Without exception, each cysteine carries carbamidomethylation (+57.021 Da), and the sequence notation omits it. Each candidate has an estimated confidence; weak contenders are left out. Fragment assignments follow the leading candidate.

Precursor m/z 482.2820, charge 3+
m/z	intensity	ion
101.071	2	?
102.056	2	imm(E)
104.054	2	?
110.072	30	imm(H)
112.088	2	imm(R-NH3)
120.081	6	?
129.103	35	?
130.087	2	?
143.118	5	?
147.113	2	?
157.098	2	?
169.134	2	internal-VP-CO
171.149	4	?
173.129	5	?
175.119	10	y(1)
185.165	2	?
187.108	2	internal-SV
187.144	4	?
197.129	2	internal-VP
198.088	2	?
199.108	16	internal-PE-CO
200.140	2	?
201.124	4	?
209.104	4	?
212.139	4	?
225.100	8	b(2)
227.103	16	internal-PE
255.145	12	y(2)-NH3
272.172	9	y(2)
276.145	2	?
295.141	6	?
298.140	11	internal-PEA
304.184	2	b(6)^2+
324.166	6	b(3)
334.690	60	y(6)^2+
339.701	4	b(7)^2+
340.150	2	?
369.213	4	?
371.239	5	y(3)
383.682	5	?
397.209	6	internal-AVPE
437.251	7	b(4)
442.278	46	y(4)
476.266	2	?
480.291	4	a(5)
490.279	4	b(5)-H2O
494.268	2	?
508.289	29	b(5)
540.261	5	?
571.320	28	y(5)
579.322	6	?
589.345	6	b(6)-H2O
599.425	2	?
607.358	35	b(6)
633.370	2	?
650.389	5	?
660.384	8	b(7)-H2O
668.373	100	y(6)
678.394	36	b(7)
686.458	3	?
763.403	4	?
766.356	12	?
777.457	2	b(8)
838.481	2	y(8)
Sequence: HSVLAVAVPEAVPR
P(correct): 99%
PTMs: none
Elemental formula: C65H109N19O18
Explained intensity: 78%
Protein: cysteine-S-conjugate beta-lyase (Pden_0648, A1AZR6)
Organism: Paracoccus denitrificans
Observed mass: 1443.824 Da

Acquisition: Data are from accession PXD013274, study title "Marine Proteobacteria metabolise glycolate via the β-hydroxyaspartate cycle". This sample is of Paracoccus denitrificans PD1222 origin. Conditions of this sample: strain: PD1222; material: cells; time: mid-exponential phase; extract: SDS lysate, tryptic peptides (SP3). Proteolysis was carried out with trypsin. Data acquired on Q Exactive.